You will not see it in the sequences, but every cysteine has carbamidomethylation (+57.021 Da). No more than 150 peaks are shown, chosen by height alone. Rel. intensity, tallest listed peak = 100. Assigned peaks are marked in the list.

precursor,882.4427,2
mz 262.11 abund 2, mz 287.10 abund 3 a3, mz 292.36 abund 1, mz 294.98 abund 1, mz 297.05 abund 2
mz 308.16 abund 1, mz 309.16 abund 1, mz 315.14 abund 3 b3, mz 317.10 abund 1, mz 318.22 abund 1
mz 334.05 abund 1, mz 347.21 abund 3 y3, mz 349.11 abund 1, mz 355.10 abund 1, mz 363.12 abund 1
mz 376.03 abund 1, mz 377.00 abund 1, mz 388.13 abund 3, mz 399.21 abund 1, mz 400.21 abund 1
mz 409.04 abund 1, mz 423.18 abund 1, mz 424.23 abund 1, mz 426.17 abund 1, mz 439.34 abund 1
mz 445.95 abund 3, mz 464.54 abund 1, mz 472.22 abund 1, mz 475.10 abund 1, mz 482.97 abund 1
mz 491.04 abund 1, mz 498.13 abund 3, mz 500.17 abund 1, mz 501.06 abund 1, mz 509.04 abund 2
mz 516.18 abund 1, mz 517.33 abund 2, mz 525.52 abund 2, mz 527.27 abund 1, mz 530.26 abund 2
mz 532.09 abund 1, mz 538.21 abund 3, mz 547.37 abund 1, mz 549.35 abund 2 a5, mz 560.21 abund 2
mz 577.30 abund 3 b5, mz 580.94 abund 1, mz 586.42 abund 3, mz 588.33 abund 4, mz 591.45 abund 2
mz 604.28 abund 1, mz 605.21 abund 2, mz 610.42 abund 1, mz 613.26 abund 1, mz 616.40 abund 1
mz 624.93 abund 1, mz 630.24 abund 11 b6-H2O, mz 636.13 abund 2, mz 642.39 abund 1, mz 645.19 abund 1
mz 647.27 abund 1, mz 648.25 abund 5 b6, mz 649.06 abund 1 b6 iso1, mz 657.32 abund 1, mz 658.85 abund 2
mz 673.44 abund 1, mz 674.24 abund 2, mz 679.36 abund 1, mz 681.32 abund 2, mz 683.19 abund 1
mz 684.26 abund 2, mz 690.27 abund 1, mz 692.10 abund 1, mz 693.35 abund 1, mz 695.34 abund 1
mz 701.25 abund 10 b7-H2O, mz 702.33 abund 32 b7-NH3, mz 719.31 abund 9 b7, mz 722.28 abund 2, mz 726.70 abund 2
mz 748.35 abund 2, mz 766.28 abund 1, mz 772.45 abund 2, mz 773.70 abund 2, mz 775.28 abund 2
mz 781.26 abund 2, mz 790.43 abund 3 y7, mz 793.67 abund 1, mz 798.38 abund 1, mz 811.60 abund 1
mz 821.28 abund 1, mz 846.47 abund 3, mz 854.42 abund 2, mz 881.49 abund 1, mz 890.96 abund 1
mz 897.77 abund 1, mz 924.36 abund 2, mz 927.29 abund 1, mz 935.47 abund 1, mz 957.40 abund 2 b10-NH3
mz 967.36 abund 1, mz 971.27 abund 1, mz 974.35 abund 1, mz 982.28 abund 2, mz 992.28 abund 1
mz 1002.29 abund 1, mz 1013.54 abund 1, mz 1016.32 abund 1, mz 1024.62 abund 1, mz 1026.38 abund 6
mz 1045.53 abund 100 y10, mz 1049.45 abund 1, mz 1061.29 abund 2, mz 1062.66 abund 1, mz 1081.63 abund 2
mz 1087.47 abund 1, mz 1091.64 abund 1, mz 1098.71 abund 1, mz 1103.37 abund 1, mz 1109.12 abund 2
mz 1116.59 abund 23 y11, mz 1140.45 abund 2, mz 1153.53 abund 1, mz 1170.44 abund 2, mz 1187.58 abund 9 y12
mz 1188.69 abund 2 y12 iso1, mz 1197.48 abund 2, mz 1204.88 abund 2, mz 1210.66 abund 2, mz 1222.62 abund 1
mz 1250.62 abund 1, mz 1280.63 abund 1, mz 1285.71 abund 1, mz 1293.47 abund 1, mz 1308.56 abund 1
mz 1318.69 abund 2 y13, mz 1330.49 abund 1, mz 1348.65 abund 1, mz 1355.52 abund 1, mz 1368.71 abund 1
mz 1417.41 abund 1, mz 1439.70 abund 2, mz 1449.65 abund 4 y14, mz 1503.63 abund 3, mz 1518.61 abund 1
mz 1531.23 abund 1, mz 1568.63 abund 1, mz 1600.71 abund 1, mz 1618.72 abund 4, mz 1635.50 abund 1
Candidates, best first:
1. NTVMMAAPGTSQLDSLK: 99%
Modifications: none; Precursor mass error: +6.5 ppm; Bond coverage: 7 of 16; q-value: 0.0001; Precursor neutral mass: 1762.871 Da; Residues whose order the peaks leave open: N1-V3, P8-T10, S11-D14, S15-K17

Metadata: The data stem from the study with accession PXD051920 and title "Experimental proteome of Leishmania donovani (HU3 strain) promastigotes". The sample derives from Leishmania donovani. Experimental condition: strain: HU3; material: promastigote cells; time: mid-logarithmic growth phase; medium: RPMI with 10% fetal bovine serum and hemin. Proteolysis was carried out with trypsin. The data come from LTQ Orbitrap Velos. Low-resolution MS/MS; allow 0.5 m/z on fragment masses.